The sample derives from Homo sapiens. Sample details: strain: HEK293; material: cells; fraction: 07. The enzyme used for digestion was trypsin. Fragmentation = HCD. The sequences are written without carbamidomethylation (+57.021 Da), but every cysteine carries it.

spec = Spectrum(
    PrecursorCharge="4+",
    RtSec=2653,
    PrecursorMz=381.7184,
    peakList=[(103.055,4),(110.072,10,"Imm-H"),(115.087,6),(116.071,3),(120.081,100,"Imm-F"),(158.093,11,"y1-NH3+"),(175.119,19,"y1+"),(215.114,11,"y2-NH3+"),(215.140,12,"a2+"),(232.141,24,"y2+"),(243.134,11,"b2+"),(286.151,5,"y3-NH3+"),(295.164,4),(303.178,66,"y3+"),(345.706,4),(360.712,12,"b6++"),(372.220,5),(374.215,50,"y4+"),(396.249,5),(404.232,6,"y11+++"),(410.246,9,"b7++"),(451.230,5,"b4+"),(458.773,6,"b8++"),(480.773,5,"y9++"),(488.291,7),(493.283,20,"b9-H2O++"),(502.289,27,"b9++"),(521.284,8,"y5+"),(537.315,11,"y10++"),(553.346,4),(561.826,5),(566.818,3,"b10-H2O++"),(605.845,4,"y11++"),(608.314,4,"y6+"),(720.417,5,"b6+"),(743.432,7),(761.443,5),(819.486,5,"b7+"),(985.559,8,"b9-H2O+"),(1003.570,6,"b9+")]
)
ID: LEAHIRVPSFAAGR
Probability: 99%
Molecular formula: C68H110N22O18; Monoisotopic mass: 1522.8368 Da; Precursor mass error: +5.0 ppm; Share of listed intensity explained: 89%; Protein match: Insulin-like growth factor 2 mRNA-binding protein 3 (IGF2BP3, O00425); Protein positions: 488-501; Precursor neutral mass: 1522.844 Da